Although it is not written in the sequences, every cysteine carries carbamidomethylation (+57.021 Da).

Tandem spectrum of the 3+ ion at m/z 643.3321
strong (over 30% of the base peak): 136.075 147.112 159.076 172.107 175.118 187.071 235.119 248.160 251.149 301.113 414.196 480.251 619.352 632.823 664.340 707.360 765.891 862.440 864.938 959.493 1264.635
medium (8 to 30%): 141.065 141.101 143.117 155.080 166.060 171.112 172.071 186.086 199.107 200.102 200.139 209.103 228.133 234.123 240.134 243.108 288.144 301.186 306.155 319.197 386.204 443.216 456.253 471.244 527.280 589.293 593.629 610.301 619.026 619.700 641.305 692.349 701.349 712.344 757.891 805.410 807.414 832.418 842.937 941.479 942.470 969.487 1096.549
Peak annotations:
136.075 → Imm-Y
147.112 → y1
155.080 → internal-PG
159.076 → a2
186.086 → internal-AN
187.071 → b2
200.139 → internal-NI-CO
209.103 → internal-AH
228.133 → internal-NI
235.119 → internal-HP
248.160 → y2
251.149 → internal-LH
301.113 → b3
301.186 → y3-H2O
306.155 → internal-HPA
319.197 → y3
386.204 → a4
414.196 → b4
443.216 → internal-HPAH
456.253 → y4
471.244 → y9-H2O^2
480.251 → y9^2
527.280 → b5
632.823 → y12^2
641.305 → internal-PGSVYH
664.340 → b6
692.349 → y13-H2O^2
701.349 → y13^2
757.891 → y14^2
805.410 → y7
832.418 → b8
862.440 → y8
941.479 → y9-H2O
942.470 → y9-NH3
959.493 → y9
969.487 → b9
1096.549 → y10
1264.635 → y12
Likeliest peptide: DANILHPAHPGSVYHATK
Match probability: 99%
Lower-ranked matches: none
Theoretical neutral mass: 1926.9700 Da
Precursor error: +2.3 ppm
Share of listed intensity explained: 66%
Bonds covered: 13 of 17
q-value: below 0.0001
Organism: Phaeodactylum tricornutum

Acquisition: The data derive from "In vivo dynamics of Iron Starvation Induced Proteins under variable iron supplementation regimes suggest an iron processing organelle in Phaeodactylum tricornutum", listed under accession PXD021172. Sample source (organism): Phaeodactylum tricornutum. Sample conditions: material: cells. For digestion, trypsin was used. The spectra were recorded on Q Exactive Plus.